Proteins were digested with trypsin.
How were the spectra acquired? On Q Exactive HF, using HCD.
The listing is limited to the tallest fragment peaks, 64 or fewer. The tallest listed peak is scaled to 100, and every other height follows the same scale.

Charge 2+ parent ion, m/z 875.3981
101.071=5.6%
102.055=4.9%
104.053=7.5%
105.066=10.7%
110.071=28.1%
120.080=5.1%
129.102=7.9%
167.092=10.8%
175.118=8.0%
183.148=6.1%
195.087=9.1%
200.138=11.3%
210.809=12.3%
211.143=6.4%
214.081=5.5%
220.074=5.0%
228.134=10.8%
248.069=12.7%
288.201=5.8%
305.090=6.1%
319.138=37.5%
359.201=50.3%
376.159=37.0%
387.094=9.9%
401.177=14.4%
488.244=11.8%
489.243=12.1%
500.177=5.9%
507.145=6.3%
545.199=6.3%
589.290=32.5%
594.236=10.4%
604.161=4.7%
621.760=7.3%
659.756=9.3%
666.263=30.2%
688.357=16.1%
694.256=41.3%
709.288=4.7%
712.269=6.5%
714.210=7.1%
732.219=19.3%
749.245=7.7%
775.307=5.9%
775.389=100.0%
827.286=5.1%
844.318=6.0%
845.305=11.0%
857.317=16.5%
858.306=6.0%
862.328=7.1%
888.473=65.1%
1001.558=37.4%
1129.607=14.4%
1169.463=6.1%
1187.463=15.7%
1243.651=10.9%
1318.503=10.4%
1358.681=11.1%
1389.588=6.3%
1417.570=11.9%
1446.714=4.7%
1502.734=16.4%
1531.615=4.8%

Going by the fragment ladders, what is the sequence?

Neutral mass 1748.782 Da (precursor m/z 875.3981, 2+).

We read the y series from the C-terminus, starting from water plus a proton (19.018):
y1 175.118: +156.100 = R
y3 359.201: +184.083 = a gap, perhaps P + S
y4 488.244: +129.043 = E
y5 589.290: +101.046 = T
y6 688.357: +99.067 = V
y7 775.389: +87.032 = S
y8 888.473: +113.084 = L/I
y9 1001.558: +113.085 = L/I
y10 1129.607: +128.049 = Q
y11 1243.651: +114.044 = N
y12 1358.681: +115.030 = D
y14 1502.734: +144.053 = a gap, perhaps G + S
Remainder from the last y ion to MH+: 247.05 = a gap, perhaps C(+57.02) + S

b ladder, read from the N-terminal end, beginning with a proton (1.007):
b2 248.069: +247.062 = a gap, perhaps C(+57.02) + S
b3 305.090: +57.021 = G
b5 507.145: +202.055 = a gap, perhaps D + S
b7 749.245: +242.100 = a gap, perhaps N + Q
b8 862.328: +113.083 = L/I

Given the precursor mass, the b ion at 305.090 and the y ion at 1358.681 break bonds that are 87.03 apart: S

That gives <gap 247.062>GSDNQLLSVTE<gap 184.083>R; these steps do not settle the rest. L is written for L/I.

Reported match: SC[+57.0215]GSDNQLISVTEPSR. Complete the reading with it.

- SC[+57.0215]: calculated 247.063, observed 247.062
- PS: calculated 184.085, observed 184.083
Peptide mass: 1748.800 Da (calculated).

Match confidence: 90%
Fragment matches:
  101.071 Q immonium
  102.055 E immonium
  175.118 y1
  220.074 a2
  248.069 b2
  305.090 b3
  359.201 y3
  488.244 y4
  507.145 b5
  589.290 y5
  604.161 b6-NH3
  688.357 y6
  732.219 b7-NH3
  749.245 b7
  775.389 y7
  844.318 b8-H2O
  845.305 b8-NH3
  862.328 b8
  888.473 y8
  1001.558 y9
  1129.607 y10
  1243.651 y11
  1358.681 y12
  1502.734 y14